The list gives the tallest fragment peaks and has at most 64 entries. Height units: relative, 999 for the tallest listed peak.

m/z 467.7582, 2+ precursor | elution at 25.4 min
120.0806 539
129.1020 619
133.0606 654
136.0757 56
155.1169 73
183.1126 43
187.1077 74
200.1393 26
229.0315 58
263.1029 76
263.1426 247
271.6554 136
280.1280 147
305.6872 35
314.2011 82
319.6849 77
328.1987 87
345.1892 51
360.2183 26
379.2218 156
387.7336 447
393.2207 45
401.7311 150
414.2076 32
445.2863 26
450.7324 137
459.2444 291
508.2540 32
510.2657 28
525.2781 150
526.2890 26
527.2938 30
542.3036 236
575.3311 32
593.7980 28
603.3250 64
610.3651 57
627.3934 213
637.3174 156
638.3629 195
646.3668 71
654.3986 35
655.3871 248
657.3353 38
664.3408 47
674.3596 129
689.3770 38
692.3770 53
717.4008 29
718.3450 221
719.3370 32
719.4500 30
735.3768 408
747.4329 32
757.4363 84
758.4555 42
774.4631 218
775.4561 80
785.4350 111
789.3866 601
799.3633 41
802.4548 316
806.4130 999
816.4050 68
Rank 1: KAARDIFN 0.99
Mods: none
Elemental formula: C41H67N13O12
Calculated monoisotopic mass: 933.5032 Da
Precursor mass error: -1.5 ppm
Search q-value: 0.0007
Source protein: Non-selective voltage-gated ion channel VDAC2 (VDAC2, P45880)
Precursor neutral mass: 933.502 Da
Interpreted peaks:
133.0606: y1
280.1280: y2
664.3408: y5
735.3768: y6
806.4130: y7
200.1393: b2
542.3036: b5
271.6554: b5++
655.3871: b6
328.1987: b6++
802.4548: b7
401.7311: b7++
263.1029: y2-NH3
718.3450: y6-NH3
789.3866: y7-NH3
183.1126: b2-NH3
525.2781: b5-NH3
263.1426: b5-NH3++
638.3629: b6-NH3
319.6849: b6-NH3++
785.4350: b7-NH3
627.3934: a6
774.4631: a7
459.2444: parent-NH3++
414.2076: internal-AARD
120.0806: imm. F

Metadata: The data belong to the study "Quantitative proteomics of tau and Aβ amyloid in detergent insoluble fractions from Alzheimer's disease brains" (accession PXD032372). The origin of the sample is Homo sapiens. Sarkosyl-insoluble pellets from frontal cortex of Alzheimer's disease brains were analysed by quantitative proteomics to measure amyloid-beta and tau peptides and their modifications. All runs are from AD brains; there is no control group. Sample details: material: frontal cortex; clinical group: Alzheimer's disease. Proteolysis: Lys-N. These are HCD spectra acquired on Orbitrap Eclipse.